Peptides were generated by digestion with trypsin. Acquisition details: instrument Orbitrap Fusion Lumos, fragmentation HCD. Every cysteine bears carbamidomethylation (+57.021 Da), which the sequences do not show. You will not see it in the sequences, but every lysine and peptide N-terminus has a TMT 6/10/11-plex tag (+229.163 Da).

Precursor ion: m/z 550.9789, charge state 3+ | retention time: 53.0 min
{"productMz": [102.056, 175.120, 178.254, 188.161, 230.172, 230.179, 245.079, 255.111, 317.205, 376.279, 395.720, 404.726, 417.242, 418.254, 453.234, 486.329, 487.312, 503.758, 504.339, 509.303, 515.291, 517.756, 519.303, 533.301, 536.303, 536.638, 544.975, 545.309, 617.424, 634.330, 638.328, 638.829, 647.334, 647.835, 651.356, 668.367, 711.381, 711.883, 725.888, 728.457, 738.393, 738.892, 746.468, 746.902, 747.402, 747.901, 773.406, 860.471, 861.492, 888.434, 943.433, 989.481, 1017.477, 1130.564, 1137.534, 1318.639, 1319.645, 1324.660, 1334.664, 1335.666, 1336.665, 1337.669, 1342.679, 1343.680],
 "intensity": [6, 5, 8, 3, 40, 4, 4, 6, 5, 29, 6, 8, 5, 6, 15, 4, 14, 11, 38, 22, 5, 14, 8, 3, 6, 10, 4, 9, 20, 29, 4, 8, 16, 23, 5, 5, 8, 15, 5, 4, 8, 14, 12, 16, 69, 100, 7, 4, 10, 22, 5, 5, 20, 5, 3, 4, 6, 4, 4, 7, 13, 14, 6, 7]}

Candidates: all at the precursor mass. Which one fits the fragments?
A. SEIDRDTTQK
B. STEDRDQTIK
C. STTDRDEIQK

The peptide is STTDRDEIQK (C). The counts of b and y ions that match are 4 for A, 4 for B and 14 for C.

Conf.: 99%
Matched peaks: intact tag 230.172; y2+ 504.339; b4+ 634.330; y1+ 376.279; b6-NH3+ 888.434; y6++ 509.303; y3+ 617.424; b7-NH3+ 1017.477; b6++ 453.234; y2-NH3+ 487.312; b7++ 517.756; y4+ 746.468; y5+ 861.492; b3+ 519.303; b5-NH3+ 773.406; E immonium 102.056; b2+ 418.254; b5++ 395.720; b1+ 317.205; b8-NH3+ 1130.564; b9++ 638.328; precursor-H2O+++ 544.975; y4-H2O+ 728.457; y2-H2O+ 486.329